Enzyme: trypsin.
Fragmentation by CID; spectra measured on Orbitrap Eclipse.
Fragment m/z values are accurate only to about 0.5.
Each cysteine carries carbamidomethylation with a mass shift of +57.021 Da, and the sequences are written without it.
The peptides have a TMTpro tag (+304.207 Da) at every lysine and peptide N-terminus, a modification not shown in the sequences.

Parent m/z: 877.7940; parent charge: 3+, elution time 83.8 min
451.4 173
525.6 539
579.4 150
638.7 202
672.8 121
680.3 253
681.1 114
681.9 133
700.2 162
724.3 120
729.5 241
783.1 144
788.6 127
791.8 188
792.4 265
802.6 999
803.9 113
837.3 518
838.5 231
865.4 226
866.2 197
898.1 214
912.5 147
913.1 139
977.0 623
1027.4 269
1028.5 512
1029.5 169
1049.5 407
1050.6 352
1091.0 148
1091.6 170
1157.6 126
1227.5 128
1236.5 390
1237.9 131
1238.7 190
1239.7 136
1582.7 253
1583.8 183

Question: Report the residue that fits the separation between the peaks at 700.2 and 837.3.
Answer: The gap comes to 137.1. The residue that fits is histidine (H), residue mass 137.1.

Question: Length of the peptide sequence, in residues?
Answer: Number of residues: 17.

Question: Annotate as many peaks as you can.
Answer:
ion	m/z
y1	451.4
b6^2	525.6
y2	579.4
b8^2 or y14-18^3	638.7
b9-18^2	672.8
y3	680.3
b9^2	681.9
b3	700.2
b10-18^2	729.5
y11^2	792.4
b11^2	802.6
b4	837.3
b4 13C	838.5
y5	865.4
y13^2	898.1
b13^2	912.5
b14^2	977.0
b15^2	1027.4
y6	1028.5
y6 13C	1029.5
b6	1049.5
b16^2 or y16^2	1091.0
y11	1582.7
y11 13C	1583.8

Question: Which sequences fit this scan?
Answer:
  FTFHPDPESLQYGQTQK (confident)